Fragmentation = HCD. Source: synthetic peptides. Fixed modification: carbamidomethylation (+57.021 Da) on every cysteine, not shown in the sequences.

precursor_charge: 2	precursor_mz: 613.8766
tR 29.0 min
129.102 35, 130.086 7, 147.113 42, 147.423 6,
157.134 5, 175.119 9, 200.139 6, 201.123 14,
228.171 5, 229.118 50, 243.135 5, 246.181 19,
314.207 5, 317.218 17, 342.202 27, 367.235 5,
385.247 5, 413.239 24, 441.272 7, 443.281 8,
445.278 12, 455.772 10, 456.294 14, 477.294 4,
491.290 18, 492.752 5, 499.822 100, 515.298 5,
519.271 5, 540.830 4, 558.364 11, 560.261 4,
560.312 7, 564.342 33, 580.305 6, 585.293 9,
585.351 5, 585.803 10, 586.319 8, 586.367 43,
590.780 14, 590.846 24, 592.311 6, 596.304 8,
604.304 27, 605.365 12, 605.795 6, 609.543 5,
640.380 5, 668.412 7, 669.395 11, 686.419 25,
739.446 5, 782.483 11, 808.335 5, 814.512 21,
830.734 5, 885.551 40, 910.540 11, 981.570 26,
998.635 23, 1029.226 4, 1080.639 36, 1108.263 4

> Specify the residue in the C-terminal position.
Lysine [K].

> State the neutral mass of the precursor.
By the relation M = (m/z − 1.00728) × 2, M is 1225.739 Da.

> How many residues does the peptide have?
Peptide length = 11 residues.

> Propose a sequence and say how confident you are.
VEIAKQLQAVK 0.99

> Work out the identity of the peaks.
y9++ = 499.822, b2 = 229.118, y1 = 147.113, y8 = 885.551, b10 = 1080.639, y1-H2O = 129.102, y10++ = 564.342, b3 = 342.202, b9 = 981.570, y6 = 686.419, b4 = 413.239, y9 = 998.635, y7 = 814.512, y2 = 246.181, b9++ = 491.290, y3 = 317.218, a2 = 201.123, p-NH3++ = 605.365, y4 = 445.278, y5 = 558.364, b8 = 910.540, b7 = 782.483, b6 = 669.395, b8++ = 455.772, y8++ = 443.281, y1-NH3 = 130.086, int AK = 200.139, int EI = 243.135, y2-H2O = 228.171, a4 = 385.247, a3 = 314.207, b10++ = 540.830

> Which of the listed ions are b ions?
b2, b3, b4, b6, b7, b8, b9 and b10.

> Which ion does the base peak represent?
Ion y9++ is the peak at m/z 499.822: the last 9 residues (IAKQLQAVK), charge 2+.

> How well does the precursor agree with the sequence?
The error is -0.6 ppm, given a calculated m/z of 613.8770.